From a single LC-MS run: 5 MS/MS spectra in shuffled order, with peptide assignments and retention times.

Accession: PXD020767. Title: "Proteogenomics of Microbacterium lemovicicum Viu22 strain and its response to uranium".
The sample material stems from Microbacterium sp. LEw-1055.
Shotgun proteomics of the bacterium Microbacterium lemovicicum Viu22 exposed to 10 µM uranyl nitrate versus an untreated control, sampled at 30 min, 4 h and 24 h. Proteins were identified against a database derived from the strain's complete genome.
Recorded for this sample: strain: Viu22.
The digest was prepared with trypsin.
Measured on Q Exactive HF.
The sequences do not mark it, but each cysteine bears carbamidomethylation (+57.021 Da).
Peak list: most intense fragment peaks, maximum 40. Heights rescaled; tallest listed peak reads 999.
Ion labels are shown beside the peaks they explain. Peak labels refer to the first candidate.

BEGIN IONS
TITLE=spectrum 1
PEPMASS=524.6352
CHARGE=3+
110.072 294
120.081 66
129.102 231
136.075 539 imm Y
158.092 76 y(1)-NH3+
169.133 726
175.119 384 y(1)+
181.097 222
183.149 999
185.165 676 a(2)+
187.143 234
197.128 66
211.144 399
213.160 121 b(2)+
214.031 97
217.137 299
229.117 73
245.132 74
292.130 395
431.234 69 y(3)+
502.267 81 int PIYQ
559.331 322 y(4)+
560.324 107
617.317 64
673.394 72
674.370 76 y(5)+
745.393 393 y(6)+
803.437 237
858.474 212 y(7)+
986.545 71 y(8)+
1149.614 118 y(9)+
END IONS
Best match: LVPIYQIADKQQR
Reliability: 0.99
Recorded at 55.6 min

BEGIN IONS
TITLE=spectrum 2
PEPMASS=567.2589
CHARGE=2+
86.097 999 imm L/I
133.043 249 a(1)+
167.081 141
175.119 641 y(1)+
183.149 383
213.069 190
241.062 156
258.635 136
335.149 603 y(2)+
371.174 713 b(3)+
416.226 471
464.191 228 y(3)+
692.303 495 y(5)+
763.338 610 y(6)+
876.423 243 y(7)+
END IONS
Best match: CPIAIDECR
Reliability: 0.99
Recorded at 39.1 min

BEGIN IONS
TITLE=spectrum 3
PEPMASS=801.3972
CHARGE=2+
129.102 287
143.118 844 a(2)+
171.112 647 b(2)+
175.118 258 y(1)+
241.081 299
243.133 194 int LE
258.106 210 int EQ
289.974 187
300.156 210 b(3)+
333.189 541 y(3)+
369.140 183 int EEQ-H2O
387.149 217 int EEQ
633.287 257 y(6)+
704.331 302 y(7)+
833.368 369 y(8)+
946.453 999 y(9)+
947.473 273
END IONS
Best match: GLEEQVIEAANDASR
Reliability: 0.90
Recorded at 83.4 min

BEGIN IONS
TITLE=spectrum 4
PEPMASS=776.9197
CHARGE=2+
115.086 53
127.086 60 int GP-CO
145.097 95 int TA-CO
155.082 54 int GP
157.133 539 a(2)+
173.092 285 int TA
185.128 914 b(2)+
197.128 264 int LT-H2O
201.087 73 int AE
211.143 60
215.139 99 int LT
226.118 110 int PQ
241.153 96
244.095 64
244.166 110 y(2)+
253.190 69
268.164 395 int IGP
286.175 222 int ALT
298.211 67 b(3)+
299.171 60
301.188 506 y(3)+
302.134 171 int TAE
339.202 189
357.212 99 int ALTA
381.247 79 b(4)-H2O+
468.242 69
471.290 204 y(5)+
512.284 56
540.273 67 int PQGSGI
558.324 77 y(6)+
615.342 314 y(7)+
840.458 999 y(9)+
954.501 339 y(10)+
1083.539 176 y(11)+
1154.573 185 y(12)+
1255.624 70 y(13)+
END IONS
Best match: LALTAENPQGSGIGPK
Reliability: 0.99
Recorded at 54.5 min

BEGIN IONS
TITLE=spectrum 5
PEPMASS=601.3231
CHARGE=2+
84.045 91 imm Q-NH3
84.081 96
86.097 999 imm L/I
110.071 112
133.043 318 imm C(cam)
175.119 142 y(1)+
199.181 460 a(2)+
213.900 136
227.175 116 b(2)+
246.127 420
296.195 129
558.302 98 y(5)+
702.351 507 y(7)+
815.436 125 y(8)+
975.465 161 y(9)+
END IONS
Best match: IICIGSPTGQR
Reliability: 0.99
Recorded at 46.5 min